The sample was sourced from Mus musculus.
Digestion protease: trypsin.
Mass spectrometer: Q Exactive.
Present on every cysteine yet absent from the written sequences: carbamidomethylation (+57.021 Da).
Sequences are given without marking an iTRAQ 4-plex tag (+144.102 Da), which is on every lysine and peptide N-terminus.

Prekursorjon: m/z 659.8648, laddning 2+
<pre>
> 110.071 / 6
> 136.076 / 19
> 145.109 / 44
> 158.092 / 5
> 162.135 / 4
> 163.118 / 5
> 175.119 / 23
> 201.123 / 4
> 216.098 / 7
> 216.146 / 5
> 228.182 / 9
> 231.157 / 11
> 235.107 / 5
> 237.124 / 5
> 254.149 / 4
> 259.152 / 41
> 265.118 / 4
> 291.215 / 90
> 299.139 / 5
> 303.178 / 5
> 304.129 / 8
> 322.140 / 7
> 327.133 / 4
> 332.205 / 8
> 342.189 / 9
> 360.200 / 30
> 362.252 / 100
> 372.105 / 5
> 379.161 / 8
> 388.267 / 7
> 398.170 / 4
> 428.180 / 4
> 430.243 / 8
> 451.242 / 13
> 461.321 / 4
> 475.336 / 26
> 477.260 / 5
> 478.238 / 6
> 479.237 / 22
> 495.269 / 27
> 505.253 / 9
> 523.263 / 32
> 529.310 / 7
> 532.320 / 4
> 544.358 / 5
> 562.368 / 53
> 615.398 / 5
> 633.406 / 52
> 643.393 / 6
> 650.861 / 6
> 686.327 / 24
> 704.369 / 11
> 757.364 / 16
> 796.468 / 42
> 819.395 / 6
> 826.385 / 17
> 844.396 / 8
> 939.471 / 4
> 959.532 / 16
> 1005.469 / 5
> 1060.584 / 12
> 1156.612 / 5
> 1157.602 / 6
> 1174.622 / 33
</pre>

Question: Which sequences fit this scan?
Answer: NTYYASIAK (high)

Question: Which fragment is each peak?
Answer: Imm-Y (136.08), tag ion (145.11), int. SI (201.12), a1 (231.16), int. YA (235.11), int. TY-CO (237.12), b1 (259.15), int. TY (265.12), y1 (291.22), int. YY-CO (299.14), int. YAS-H2O (304.13), int. YAS (322.14), int. YY (327.13), a2 (332.21), b2-H2O (342.19), b2 (360.20), y2 (362.25), int. YYA (398.17), int. TYY (428.18), y3 (475.34), a3 (495.27), b3-H2O (505.25), b3 (523.26), y4-H2O (544.36), y4 (562.37), y5-H2O (615.40), y5 (633.41), precursor-H2O^2 (650.86), b4 (686.33), b5 (757.36), y6 (796.47), b6-H2O (826.39), b6 (844.40), b7-H2O (939.47), y7 (959.53), y8 (1060.58)

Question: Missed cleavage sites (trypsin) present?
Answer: The peptide contains none.

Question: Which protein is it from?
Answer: Medium-chain specific acyl-CoA dehydrogenase, mitochondrial (Acadm, P45952), residues 350 to 358.